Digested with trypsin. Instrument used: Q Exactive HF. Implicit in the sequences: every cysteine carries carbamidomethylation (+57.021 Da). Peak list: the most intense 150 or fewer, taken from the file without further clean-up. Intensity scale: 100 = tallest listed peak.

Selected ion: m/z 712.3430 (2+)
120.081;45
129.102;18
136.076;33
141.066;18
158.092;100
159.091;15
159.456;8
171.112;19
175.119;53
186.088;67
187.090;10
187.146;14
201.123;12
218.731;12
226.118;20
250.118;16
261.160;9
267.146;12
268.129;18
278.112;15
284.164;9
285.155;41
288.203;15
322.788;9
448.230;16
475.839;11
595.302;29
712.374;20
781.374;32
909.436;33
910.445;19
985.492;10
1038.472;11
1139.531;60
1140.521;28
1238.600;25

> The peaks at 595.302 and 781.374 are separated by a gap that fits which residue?
Spacing 186.072 -> tryptophan (W), residue mass 186.079.

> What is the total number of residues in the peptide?
It has 11 residues.

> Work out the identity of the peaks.
175.119 (y1), 288.203 (y2), 448.230 (y3), 595.302 (y4), 781.374 (y5), 909.436 (y6), 1038.472 (y7), 1139.531 (y8), 1238.600 (y9), 186.088 (b2), 285.155 (b3), 267.146 (b3-H2O), 268.129 (b3-NH3), 158.092 (a2), 171.112 (internal AV), 201.123 (internal VT), 120.081 (imm(F)), 159.091 (imm(W)), 187.090 (b2 iso1), 910.445 (y6 iso1)

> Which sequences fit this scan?
  NAVTEQWFCLR - 0.99

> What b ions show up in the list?
b2 and b3.